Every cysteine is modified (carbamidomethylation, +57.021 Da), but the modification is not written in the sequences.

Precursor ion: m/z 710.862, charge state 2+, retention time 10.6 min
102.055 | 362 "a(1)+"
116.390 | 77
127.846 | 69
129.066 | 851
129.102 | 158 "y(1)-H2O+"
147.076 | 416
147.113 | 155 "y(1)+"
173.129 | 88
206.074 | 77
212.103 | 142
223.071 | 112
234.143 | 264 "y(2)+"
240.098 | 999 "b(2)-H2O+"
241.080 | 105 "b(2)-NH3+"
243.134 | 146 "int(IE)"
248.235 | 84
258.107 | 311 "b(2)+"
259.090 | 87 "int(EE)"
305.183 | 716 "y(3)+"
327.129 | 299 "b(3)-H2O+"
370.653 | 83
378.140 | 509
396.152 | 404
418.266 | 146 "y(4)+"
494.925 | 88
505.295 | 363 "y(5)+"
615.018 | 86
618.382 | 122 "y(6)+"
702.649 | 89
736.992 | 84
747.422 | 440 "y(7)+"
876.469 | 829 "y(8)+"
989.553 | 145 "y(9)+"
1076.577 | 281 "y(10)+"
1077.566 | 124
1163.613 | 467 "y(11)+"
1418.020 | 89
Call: EQSSIEEISIASK
Probability correct: 99%
Other possibilities: none found
PTMs: none
Theoretical neutral mass: 1419.7093 Da
Bond coverage: 11 of 12
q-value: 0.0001
Protein: Peptide chain release factor 1 (prfA, P55998)
Species: Helicobacter pylori
Precursor neutral mass: 1419.709 Da
Order taken from the database: E1-Q2

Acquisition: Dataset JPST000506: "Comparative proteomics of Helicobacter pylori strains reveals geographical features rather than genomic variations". Digestion protease: trypsin.